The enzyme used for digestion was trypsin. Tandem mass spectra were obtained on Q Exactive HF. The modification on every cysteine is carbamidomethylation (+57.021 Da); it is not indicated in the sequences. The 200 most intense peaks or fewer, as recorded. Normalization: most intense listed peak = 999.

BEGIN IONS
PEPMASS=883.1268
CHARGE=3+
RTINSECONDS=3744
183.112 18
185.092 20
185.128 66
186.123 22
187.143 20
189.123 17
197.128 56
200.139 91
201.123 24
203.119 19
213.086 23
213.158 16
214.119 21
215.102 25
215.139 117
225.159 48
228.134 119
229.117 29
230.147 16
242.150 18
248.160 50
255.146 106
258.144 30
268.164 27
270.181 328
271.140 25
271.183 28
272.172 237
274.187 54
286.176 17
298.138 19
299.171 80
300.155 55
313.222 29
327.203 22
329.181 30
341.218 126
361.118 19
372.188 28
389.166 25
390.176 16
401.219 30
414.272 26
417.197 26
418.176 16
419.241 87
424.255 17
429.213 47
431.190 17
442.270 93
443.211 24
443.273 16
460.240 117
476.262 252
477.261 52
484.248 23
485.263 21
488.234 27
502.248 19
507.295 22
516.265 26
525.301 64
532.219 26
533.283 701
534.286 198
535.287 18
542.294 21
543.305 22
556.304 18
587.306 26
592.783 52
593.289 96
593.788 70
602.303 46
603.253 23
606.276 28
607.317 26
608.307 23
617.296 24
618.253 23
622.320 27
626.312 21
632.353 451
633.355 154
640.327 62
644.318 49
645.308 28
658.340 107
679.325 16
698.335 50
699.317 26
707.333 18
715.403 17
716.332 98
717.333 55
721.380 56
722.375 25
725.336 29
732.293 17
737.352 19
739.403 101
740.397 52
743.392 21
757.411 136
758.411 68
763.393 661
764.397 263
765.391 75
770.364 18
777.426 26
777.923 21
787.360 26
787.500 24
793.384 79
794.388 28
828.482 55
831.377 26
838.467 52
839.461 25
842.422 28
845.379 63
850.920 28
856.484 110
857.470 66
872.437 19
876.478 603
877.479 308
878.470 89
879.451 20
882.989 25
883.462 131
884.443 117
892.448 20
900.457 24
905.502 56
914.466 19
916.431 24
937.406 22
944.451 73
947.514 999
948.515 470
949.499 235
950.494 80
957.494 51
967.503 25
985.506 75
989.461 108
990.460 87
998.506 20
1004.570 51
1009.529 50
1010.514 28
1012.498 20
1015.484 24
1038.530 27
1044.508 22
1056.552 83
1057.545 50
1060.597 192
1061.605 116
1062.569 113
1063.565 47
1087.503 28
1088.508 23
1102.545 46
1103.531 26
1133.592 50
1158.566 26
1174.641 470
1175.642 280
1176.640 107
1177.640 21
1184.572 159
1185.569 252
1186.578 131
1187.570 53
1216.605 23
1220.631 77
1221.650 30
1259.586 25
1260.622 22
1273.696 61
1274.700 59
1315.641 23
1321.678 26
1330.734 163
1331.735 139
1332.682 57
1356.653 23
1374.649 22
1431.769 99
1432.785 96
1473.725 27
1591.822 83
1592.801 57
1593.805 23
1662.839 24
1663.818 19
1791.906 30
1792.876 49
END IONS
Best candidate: unidentified
Precursor neutral mass: 2646.359 Da